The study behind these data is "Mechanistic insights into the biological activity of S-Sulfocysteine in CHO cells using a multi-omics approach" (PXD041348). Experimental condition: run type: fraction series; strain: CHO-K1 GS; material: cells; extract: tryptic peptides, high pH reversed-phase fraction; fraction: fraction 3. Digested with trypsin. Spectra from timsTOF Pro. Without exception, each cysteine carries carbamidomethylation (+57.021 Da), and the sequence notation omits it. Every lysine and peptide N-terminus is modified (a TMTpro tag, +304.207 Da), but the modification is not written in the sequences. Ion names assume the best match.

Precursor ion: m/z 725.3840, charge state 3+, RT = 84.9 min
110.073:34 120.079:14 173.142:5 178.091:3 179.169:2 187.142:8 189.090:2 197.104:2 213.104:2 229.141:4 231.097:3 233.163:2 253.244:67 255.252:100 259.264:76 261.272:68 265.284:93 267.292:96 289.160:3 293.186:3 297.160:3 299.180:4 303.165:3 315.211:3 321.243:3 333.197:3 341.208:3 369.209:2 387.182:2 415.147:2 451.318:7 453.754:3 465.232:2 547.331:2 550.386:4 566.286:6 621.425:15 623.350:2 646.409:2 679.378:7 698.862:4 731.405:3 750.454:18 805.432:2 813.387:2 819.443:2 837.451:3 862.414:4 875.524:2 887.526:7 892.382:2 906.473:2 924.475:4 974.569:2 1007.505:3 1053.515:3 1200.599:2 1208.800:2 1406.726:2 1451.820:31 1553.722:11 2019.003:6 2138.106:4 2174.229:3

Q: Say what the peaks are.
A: 110.073 imm H; 120.079 imm F; 451.318 y1+; 550.386 y2+; 566.286 b2+; 621.425 y3+; 679.378 b3+; 750.454 y4+; 819.443 b5-H2O+; 837.451 b5+; 862.414 b13++; 887.526 y5+; 906.473 b6-H2O+; 924.475 b6+; 974.569 y6+; 1053.515 b7+; 1200.599 b8+; 1406.726 y10-H2O+; 1553.722 b11+

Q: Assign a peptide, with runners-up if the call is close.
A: CTLASSEFSHEAVK [0.99]

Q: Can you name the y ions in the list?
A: y1, y2, y3, y4, y5 and y6.

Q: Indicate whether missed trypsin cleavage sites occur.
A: No missed sites.